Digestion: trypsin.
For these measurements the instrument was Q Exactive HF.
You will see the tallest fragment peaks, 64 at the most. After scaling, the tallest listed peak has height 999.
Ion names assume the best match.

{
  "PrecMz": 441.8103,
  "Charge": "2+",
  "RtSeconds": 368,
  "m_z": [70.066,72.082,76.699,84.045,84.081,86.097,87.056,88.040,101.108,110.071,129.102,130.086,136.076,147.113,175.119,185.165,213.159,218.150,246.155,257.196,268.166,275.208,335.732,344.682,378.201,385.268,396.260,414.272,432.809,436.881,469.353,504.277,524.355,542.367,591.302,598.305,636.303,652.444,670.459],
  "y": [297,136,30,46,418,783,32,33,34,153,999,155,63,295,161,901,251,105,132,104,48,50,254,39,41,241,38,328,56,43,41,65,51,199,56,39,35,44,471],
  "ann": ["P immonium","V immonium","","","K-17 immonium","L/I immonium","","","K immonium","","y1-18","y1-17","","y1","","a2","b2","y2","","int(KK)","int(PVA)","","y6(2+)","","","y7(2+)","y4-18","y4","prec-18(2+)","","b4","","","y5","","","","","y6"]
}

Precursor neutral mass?
Result 881.606 Da; calc: (m/z − 1.00728) × 2.

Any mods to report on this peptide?
No modification to report.

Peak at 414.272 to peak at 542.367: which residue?
For a gap of 128.095, the match is lysine (K), with residue mass 128.095.

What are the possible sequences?
IVKKPVAK, probability 99%

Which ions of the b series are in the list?
b2 and b4.